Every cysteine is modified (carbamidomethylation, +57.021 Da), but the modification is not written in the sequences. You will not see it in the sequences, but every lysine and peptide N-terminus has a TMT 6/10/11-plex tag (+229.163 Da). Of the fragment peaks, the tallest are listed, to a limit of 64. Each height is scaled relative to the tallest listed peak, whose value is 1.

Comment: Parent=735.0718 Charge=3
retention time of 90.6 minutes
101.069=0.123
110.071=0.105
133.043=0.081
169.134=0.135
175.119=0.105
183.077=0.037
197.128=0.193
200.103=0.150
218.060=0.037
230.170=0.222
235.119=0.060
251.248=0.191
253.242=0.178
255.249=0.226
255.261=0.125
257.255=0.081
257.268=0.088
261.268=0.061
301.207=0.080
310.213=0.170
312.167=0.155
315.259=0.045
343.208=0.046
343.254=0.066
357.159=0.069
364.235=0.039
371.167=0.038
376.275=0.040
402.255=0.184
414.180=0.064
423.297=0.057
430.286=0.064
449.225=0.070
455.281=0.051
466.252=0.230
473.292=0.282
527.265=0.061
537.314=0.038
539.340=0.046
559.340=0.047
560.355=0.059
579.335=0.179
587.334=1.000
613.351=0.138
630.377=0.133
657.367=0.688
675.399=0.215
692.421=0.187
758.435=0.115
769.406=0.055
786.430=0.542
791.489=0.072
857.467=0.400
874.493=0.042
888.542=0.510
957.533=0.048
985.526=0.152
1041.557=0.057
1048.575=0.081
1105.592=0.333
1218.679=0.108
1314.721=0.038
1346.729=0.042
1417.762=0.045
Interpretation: ATANAQAQLGCPVIIHPGR
Posterior probability: 0.99
Modified residues: only the fixed ones | Chemical formula: C92[13C]4H160N29[15N]O27S | Monoisotopic mass: 2202.1894 Da | Mass error: +1.9 ppm | Intensity explained: 72% | Backbone bonds with an ion: 15 of 18 | From protein: N-acetyltaurine hydrolase (A0A3Q2EGX4) | Protein positions: 186-204 | Protein's organism: Cyprinodon variegatus | Stretches of unproven order: A5-Q6, H16-G18
Fragment ions: 110.07 = imm. H, 133.04 = imm. C(cam), 169.13 = PV-28 internal, 175.12 = y1, 197.13 = PV internal, 200.10 = AQ internal, 218.06 = GC internal, 230.17 = cleaved tag, 235.12 = HP internal, 301.21 = b1, 310.21 = PVI internal, 312.17 = y3-17, 357.16 = CPV internal, 364.24 = IIH internal, 402.26 = b2, 414.18 = GCPV internal, 423.30 = PVII internal, 449.23 = y4-17, 455.28 = b3-18, 466.25 = y4, 473.29 = b3, 559.34 = a4, 560.36 = PVIIH internal, 579.34 = y5, 587.33 = b4, 675.40 = y6-17, 692.42 = y6, 758.44 = a6, 769.41 = b6-17, 786.43 = b6, 791.49 = y7, 857.47 = b7, 888.54 = y8, 957.53 = a8, 985.53 = b8, 1048.58 = y9, 1105.59 = y10, 1218.68 = y11, 1346.73 = y12, 1417.76 = y13

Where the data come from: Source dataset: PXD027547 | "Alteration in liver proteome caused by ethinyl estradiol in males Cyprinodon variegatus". The origin of the sample is Cyprinodon variegatus. The sample: run type: fraction series; material: liver; sex: male; TMT mix: 5 ethinyl estradiol 100 ng/L pools and 5 solvent control (DMSO) pools; time: 7 days exposure. Protease for the digest: trypsin. MS/MS acquired on LTQ Orbitrap Elite.